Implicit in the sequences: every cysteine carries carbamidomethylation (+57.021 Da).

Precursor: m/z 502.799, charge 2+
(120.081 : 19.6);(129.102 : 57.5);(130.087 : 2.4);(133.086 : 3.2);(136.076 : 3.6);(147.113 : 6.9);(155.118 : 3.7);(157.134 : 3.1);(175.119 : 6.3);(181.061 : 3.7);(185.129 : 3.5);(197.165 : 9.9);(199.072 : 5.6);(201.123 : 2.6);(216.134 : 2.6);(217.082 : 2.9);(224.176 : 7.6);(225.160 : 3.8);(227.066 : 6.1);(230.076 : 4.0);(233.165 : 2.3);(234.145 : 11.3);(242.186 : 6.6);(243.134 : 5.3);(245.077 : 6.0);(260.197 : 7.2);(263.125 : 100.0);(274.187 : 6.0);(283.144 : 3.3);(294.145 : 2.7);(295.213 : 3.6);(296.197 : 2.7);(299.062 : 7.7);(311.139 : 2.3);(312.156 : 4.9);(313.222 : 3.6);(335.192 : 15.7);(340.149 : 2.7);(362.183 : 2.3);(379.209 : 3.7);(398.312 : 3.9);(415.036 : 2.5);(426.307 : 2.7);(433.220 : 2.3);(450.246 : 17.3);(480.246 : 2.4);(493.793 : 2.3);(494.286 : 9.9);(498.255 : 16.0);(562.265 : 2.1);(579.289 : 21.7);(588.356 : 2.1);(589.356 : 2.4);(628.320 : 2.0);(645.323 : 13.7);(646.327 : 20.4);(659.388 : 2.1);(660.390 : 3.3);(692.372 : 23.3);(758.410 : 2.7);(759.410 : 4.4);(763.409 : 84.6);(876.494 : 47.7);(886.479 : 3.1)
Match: KLAIEAGFR (0.99)
Modifications: none | Formula: C46H77N13O12 | Calculated monoisotopic mass: 1003.5815 Da | Share of listed intensity explained: 44% | Precursor neutral mass: 1003.583 Da
Ion assignments: y7 = 763.409, y8 = 876.494, y6 = 692.372, y5 = 579.289, F immonium = 120.081, y4 = 450.246, prec-NH3 2+ = 494.286, b2-H2O = 224.176, b2 = 242.186, y1 = 175.119, int. IE = 243.134, a4 = 398.312, b2-NH3 = 225.160, y3 = 379.209, b3 = 313.222, b3-H2O = 295.213, int. LA = 185.129, int. LA-CO = 157.134, b4 = 426.307, b3-NH3 = 296.197, y3-NH3 = 362.183, prec-H2O 2+ = 493.793, y4-NH3 = 433.220, y5-NH3 = 562.265
Probable second peptide in the scan: EDIFYTSK (2+), giving y1 = 147.113, y2 = 234.145, b2 = 245.077, y3 = 335.192, y4 = 498.255, y5 = 645.323, y6 = 758.410

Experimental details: Material from Homo sapiens was analysed. Fragmentation technique: HCD.